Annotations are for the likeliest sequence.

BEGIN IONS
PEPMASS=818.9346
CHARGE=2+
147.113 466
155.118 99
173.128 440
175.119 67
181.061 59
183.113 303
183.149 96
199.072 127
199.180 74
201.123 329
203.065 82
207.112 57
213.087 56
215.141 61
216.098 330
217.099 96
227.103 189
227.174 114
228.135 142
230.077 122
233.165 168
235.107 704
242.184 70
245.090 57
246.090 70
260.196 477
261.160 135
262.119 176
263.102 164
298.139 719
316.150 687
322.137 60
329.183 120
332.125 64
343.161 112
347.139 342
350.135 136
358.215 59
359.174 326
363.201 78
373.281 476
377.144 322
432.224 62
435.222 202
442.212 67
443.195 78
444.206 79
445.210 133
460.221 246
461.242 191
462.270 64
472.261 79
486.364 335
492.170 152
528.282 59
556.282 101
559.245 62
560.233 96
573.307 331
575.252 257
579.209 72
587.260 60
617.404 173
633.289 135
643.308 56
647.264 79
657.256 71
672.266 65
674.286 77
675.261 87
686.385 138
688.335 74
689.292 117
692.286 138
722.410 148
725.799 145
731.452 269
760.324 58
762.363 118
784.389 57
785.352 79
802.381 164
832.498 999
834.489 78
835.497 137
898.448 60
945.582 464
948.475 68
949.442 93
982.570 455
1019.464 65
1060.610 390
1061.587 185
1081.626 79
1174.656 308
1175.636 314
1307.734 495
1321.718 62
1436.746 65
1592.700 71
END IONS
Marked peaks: [(147.11, "y_1 +K"), (260.20, "y_2 +L"), (373.28, "y_3 +L"), (486.36, "y_4 +L"), (617.40, "y_5 +M"), (731.45, "y_6 +N"), (832.50, "y_7 +T"), (945.58, "y_8 +I"), (1060.61, "y_9 +D"), (1174.66, "y_10 +N"), (1321.72, "y_11 +F"), (1436.75, "y_12 +D"), (201.12, "b_2 +LS"), (316.15, "b_3 +D"), (692.29, "b_6 +FND"), (242.18, "y_2-H2O"), (183.11, "b_2-H2O"), (298.14, "b_3-H2O"), (445.21, "b_4-H2O"), (559.25, "b_5-H2O"), (560.23, "b_5-NH3"), (674.29, "b_6-H2O"), (675.26, "b_6-NH3"), (173.13, "a_2"), (199.18, "int LL-CO"), (203.07, "int SD"), (216.10, "int TN"), (227.17, "int LL"), (230.08, "int ND"), (235.11, "int DF-CO"), (246.09, "int NM"), (262.12, "int FN"), (263.10, "int DF"), (329.18, "int ITN"), (332.13, "int SDF-H2O"), (343.16, "int NDI"), (347.14, "int TNM"), (350.14, "int SDF"), (358.22, "int MLL"), (359.17, "int NML"), (377.14, "int DFN"), (444.21, "int NDIT"), (460.22, "int ITNM"), (472.26, "int NMLL"), (492.17, "int DFND")]
Candidate: LSDFNDITNMLLLK [99%]
Mods: none
Chemical formula: C73H121N17O23S
Error: +0.3 ppm
Explained intensity: 63%
Backbone bonds with an ion: 12 of 13
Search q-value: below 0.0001
Species: Homo sapiens

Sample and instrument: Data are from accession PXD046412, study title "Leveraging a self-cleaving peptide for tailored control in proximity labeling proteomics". Derived from Homo sapiens. Sample details: material: cells; extract: streptavidin pull-down of biotinylated proteins. Digestion: trypsin. Measured on Q Exactive HF. Note that fragments of known charge are reported as if singly charged.